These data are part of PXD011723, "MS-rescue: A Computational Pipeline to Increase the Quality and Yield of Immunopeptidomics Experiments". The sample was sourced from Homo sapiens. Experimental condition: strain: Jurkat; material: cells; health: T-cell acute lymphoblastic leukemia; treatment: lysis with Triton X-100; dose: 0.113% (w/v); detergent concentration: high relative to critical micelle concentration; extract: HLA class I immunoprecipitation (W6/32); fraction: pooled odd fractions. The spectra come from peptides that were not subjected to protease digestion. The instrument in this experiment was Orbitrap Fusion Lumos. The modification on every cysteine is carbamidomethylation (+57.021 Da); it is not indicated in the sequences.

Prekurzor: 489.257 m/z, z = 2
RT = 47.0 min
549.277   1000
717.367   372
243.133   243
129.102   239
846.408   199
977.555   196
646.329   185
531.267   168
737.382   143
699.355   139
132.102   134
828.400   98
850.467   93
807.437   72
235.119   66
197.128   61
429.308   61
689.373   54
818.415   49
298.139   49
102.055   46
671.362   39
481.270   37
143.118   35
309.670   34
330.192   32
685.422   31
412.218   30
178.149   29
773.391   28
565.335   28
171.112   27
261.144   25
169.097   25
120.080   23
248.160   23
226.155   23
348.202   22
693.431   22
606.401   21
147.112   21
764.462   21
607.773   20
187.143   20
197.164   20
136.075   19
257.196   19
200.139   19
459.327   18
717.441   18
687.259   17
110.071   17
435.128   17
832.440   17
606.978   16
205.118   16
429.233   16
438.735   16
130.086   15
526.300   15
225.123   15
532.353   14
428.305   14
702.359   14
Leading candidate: HPLSNPAEL (prob. 0.99)
Chemical formula: C43H68N12O14
Protein match: Isopentenyl-diphosphate Delta-isomerase 1 (IDI1, Q13907)
Organism: Homo sapiens
Measured neutral mass: 976.499 Da
Order not fixed by the main ion series: H1-P2, S4-N5
Identified fragments:
- b5, 549.277
- b7, 717.367
- y2-H2O, 243.133
- b8, 846.408
- b6, 646.329
- b5-H2O, 531.267
- b7-H2O, 699.355
- y1, 132.102
- b8-H2O, 828.400
- b2, 235.119
- a7, 689.373
- a8, 818.415
- PAE internal, 298.139
- immonium E, 102.055
- b3-H2O, 330.192
- PLSN internal, 412.218
- y2, 261.144
- PA internal, 169.097
- b3, 348.202
- immonium H, 110.071
- y4, 429.233